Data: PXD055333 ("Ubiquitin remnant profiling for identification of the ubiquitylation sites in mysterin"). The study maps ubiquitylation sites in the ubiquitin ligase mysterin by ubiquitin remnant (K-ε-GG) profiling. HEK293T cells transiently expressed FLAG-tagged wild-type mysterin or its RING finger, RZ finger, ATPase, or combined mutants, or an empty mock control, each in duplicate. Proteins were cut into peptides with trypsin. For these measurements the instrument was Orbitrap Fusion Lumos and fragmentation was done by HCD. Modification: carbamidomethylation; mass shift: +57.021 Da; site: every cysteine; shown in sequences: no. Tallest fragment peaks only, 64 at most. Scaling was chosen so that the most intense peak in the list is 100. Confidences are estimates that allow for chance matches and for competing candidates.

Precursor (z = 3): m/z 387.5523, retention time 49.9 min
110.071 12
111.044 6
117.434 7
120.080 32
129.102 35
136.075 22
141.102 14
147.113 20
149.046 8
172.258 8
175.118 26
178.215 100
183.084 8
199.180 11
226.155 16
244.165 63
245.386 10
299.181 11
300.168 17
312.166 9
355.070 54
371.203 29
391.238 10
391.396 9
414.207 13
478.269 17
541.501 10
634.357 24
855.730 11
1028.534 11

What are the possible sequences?
GK[GG]NLGVSFPK - very strong

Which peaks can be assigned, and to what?
120.08: Imm-F, 129.10: y1-H2O+, 147.11: y1+, 226.16: y2-H2O+, 244.17: y2+, 300.17: b2+, 391.24: y3+, 414.21: b3+, 478.27: y4+, 634.36: y6+